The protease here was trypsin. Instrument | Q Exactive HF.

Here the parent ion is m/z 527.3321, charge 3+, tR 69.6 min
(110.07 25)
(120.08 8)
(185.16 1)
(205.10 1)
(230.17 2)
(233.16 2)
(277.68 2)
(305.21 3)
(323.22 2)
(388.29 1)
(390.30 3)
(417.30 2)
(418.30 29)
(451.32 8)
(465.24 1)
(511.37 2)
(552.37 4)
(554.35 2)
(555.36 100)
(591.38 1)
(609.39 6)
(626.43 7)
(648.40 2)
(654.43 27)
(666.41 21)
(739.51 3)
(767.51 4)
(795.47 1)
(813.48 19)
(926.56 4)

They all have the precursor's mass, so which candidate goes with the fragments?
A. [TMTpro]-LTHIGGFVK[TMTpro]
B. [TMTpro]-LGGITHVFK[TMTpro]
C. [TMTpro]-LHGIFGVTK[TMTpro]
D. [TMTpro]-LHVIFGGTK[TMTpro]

[TMTpro]-LHVIFGGTK[TMTpro], option D.

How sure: 99%
Fragment matches:
b2: 555.36
b1: 418.30
b3: 654.43
immonium H: 110.07
y4: 666.41
y5: 813.48
y1: 451.32
immonium F: 120.08
a3: 626.43
y3: 609.39
y6: 926.56
b4: 767.51
y2: 552.37
a4: 739.51
whole tag: 305.21
a1: 390.30
y4-H2O: 648.40
y5-H2O: 795.47
y3-H2O: 591.38
int FG: 205.10